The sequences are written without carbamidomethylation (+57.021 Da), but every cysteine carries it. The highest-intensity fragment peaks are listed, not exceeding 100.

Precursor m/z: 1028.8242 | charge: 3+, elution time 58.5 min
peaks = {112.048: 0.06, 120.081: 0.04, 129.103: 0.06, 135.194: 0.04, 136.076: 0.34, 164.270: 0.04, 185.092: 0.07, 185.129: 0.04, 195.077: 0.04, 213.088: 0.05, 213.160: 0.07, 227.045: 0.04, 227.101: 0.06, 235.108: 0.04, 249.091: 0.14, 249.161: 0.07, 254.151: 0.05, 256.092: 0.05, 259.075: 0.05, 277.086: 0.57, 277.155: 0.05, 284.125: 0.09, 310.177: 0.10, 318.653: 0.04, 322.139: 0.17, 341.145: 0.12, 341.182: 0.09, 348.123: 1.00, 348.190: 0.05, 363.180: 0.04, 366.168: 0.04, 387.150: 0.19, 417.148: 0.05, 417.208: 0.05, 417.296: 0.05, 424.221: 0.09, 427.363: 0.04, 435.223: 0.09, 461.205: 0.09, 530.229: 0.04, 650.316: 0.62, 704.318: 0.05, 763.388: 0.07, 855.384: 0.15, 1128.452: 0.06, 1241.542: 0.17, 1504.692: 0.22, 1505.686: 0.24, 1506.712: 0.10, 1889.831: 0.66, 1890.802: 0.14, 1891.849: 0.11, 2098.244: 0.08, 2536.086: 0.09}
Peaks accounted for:
y2	310.177
y3	424.221
y5	650.316
y6	763.388
y11++	704.318
y12	1504.692
b2	277.086
b3	348.123
b4	461.205
y1-H2O	129.103
b2-CH4SO	213.088
b2-H2O	259.075
b3-CH4SO	284.125
b5-H2O	530.229
a2	249.091
int(PS)	185.092
int(AL)	185.129
int(LV)	213.160
int(PE)	227.101
int(AY)	235.108
int(YL-CO)	249.161
int(YL)	277.155
int(SAY)	322.139
int(PEN)	341.145
int(AYL)	348.190
int(PHQ)	363.180
int(PSSD)	387.150
int(LSAY)	435.223
immonium Y	136.076
y12 isotope	1505.686
Peptide matches: {"M(+15.99)EALSLSAYLVPSSDPHQSEYLPENYK": "90%"}
Precursor error: +2.4 ppm | Share of listed intensity explained: 68% | Cleavages seen: 9 of 26 | Source protein: Peptidase, M24 (TPE_1651, S6A0D7) | Order taken from the database: M1-E2, S5-D15, H17-Y21, P23-E24, Y26-K27

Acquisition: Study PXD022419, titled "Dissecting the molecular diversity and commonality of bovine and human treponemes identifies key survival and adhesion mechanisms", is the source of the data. Experimental condition: organism: Treponema pedis; material: cell pellet. Protease for the digest: trypsin. Run on Q Exactive.